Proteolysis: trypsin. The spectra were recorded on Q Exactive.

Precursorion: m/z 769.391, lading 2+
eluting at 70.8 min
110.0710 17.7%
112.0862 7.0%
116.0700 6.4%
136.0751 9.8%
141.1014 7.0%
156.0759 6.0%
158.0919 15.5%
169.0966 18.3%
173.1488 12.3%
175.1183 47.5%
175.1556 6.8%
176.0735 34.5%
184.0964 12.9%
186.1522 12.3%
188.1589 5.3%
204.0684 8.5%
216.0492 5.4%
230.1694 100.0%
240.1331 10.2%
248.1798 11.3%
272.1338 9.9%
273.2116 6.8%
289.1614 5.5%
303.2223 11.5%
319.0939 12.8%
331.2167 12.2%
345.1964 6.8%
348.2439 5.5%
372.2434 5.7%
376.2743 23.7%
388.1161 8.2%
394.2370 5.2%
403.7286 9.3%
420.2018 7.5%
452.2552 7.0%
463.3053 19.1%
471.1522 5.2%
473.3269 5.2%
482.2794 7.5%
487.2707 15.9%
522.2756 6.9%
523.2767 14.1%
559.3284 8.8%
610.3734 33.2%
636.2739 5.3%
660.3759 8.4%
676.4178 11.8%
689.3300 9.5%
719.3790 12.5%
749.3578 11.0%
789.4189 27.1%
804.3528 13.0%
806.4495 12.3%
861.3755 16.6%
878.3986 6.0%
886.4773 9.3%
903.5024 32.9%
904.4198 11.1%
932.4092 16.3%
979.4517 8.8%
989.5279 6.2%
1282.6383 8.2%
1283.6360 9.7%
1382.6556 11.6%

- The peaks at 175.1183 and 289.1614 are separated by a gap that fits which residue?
  The residue matching the gap of 114.0431 is asparagine (N), residue mass 114.0429.

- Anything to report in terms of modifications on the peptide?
  Yes, the peptide has a TMT 6/10/11-plex tag on the N-terminus and succinylation on K2.

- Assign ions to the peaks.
  175.1183 is y1 | 289.1614 is y2 | 420.2018 is y3 | 636.2739 is y5 | 749.3578 is y6 | 878.3986 is y7 | 979.4517 is y8 | 331.2167 is b1 | 559.3284 is b2 | 660.3759 is b3 | 789.4189 is b4 | 989.5279 is b6 | 158.0919 is y1-17 | 272.1338 is y2-17 | 861.3755 is y7-17 | 303.2223 is a1 | 112.0862 is Imm-R-17 | 230.1694 is tag ion

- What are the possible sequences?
  [TMT6plex]-TK[Succinyl]TEISEMNR (0.90)

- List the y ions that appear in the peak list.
  y1, y2, y3, y5, y6, y7 and y8.

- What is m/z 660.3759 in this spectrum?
  The ion at m/z 660.3759 is b3, corresponding to the first 3 residues (TKT), charge 1+.

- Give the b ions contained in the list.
  b1, b2, b3, b4 and b6.

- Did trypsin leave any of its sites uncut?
  Missed cleavages: none.